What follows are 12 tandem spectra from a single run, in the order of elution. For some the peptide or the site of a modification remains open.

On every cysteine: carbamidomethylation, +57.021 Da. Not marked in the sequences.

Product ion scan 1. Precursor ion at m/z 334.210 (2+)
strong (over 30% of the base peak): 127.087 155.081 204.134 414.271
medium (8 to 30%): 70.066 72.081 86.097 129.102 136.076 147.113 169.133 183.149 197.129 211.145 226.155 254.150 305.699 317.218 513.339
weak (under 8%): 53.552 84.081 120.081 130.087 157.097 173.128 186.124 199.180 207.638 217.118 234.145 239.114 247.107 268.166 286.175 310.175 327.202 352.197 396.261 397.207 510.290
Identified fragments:
ion	m/z
imm. P	70.07
imm. V	72.08
imm. K-NH3	84.08
imm. L/I	86.10
a(2)	127.09
y(1)-H2O	129.10
y(1)-NH3	130.09
y(1)	147.11
b(2)	155.08
internal PV-CO	169.13
internal PI-CO	183.15
y(2)-H2O	186.12
internal PV	197.13
y(2)	204.13
y(4)²⁺	207.64
internal PI	211.15
a(3)	226.16
b(3)	254.15
internal PIG	268.17
y(6)²⁺	305.70
y(3)	317.22
y(4)-H2O	396.26
y(4)	414.27
y(5)	513.34
Proposed sequence: GPVPIGK 0.95
Modifications: none
Formula: C31H54N8O8
Organism: Psylliodes chrysocephalus
Precursor neutral mass: 666.405 Da

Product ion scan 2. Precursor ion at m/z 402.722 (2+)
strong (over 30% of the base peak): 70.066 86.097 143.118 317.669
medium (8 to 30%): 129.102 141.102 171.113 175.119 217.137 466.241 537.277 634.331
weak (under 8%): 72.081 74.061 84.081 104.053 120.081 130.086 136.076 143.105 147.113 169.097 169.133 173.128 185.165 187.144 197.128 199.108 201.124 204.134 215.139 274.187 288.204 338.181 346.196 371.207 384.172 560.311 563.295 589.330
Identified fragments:
ion	m/z
imm. P	70.07
imm. L/I	86.10
imm. Y	136.08
internal PA-CO	141.10
a(2)	143.12
internal PA	169.10
b(2)	171.11
y(1)	175.12
y(5)²⁺	317.67
y(2)	338.18
y(3)	466.24
y(4)	537.28
y(5)	634.33
Proposed sequence: GLPAQYR 0.85; something unlisted 0.15
Modifications: none
Formula: C36H57N11O10
Organism: Psylliodes chrysocephalus
Precursor neutral mass: 803.429 Da

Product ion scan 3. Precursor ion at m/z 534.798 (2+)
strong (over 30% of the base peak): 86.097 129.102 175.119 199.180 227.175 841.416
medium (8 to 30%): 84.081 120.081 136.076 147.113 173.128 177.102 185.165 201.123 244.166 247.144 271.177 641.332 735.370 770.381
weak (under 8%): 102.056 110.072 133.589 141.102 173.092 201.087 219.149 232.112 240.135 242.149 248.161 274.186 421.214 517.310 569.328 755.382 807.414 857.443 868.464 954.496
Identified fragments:
ion	m/z
imm. K-NH3	84.08
imm. L/I	86.10
imm. H	110.07
y(1)-H2O	129.10
y(1)	147.11
a(2)	173.13
b(2)	201.12
y(2)	244.17
y(6)	755.38
b(7)-H2O	807.41
y(7)	868.46
Proposed sequence: SLICHTLPK 0.60; something unlisted 0.40
Precursor neutral mass: 1067.581 Da

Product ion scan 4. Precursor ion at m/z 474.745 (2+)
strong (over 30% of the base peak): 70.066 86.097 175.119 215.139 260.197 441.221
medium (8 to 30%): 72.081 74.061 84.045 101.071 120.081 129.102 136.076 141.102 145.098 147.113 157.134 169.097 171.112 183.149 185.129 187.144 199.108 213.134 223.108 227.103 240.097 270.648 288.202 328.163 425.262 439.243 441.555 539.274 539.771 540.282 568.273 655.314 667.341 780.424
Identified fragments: no assignments
Proposed sequence: unknown
Precursor neutral mass: 947.475 Da

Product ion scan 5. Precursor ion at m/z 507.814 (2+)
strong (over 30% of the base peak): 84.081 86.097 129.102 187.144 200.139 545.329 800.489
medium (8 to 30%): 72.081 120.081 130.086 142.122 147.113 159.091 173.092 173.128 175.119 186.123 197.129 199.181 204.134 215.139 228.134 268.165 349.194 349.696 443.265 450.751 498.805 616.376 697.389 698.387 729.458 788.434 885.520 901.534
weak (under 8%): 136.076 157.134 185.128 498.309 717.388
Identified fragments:
ion	m/z
imm. K-NH3	84.08
imm. L/I	86.10
y(1)-H2O	129.10
y(1)-NH3	130.09
y(1)	147.11
internal AL-CO	157.13
internal TA	173.09
internal AL	185.13
a(2)	187.14
b(2)-H2O	197.13
b(2)	215.14
b(3)-H2O	268.17
precursor-H2O²⁺	498.81
y(5)	616.38
y(6)	729.46
y(7)	800.49
y(8)	901.53
Proposed sequence: ITALQDLLK 0.95
Modifications: none
Formula: C46H83N11O14
Organism: Psylliodes chrysocephalus
Precursor neutral mass: 1013.613 Da

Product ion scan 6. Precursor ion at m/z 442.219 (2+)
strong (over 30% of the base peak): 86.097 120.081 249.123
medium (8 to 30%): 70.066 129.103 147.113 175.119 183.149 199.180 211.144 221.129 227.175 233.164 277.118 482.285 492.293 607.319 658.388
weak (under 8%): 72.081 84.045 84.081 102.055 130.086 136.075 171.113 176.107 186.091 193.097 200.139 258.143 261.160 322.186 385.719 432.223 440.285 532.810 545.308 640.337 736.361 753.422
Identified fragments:
ion	m/z
imm. P	70.07
imm. E-H2O	84.05
imm. E	102.06
imm. F	120.08
imm. Y	136.08
y(1)	175.12
a(2)	249.12
b(2)	277.12
y(5)	607.32
y(6)	736.36
Proposed sequence: FEPTYAR 0.30; something unlisted 0.70
Precursor neutral mass: 882.423 Da

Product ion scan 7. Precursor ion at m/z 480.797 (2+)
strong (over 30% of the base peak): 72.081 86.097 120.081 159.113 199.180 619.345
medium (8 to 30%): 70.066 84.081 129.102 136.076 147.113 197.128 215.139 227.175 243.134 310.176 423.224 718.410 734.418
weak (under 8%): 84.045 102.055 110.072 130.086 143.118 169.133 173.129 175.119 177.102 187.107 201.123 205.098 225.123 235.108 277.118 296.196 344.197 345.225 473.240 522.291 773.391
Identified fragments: no assignments
Proposed sequence: unidentified
Precursor neutral mass: 959.579 Da

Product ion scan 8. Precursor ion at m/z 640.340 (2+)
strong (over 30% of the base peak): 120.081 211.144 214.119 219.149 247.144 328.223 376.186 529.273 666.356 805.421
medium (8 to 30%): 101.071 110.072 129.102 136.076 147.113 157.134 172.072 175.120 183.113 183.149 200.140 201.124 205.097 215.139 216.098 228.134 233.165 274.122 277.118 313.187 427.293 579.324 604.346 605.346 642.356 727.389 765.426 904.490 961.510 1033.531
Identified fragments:
ion	m/z
imm. Q	101.07
imm. F	120.08
imm. Y	136.08
y(1)	175.12
internal IP-CO	183.15
internal IP	211.14
a(2)	219.15
b(2)	247.14
internal FE	277.12
b(3)	376.19
y(4)	529.27
y(5)	642.36
y(6)	805.42
y(7)	904.49
y(8)	1033.53
Proposed sequence: VFEVYIPQER 0.95
Modifications: none
Formula: C60H90N14O17
Organism: Psylliodes chrysocephalus
Precursor neutral mass: 1278.665 Da

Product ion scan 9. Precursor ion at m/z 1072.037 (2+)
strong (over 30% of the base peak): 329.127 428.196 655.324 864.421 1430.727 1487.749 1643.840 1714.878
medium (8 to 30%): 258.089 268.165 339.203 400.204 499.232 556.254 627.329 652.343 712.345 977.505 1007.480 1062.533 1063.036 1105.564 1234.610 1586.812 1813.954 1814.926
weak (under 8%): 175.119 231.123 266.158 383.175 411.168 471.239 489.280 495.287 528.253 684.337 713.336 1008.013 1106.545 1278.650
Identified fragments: no assignments
Proposed sequence: no peptide assigned
Precursor neutral mass: 2142.059 Da

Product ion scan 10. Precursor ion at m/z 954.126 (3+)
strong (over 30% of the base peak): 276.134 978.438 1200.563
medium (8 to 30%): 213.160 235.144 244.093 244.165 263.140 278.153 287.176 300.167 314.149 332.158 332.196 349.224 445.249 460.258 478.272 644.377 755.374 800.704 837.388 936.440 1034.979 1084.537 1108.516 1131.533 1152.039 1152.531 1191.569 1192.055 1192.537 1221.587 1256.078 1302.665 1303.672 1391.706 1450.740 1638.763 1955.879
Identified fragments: no assignments
Proposed sequence: no confident match
Precursor neutral mass: 2859.356 Da

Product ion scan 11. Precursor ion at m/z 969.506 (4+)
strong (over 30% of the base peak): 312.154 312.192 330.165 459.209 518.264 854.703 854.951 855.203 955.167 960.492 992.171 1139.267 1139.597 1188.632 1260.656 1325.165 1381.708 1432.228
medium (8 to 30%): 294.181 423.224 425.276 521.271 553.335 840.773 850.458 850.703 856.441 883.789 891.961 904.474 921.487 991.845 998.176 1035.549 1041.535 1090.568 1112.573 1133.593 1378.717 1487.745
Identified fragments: no assignments
Proposed sequence: no peptide assigned
Precursor neutral mass: 3873.995 Da

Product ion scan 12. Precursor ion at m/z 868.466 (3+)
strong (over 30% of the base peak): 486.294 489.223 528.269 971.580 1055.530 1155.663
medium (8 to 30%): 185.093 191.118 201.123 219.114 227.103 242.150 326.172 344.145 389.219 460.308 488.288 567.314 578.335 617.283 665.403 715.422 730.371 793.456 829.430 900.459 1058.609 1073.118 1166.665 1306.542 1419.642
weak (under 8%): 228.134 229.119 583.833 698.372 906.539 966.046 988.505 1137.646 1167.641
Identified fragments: no assignments
Proposed sequence: none found
Precursor neutral mass: 2602.376 Da

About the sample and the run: The sample originates from Psylliodes chrysocephalus. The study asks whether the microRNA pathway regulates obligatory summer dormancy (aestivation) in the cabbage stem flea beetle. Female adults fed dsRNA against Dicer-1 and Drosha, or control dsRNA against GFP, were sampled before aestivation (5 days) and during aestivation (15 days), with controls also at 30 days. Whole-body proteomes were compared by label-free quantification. Digestion enzyme: trypsin. Fragmentation was carried out by HCD, with Q Exactive as the instrument.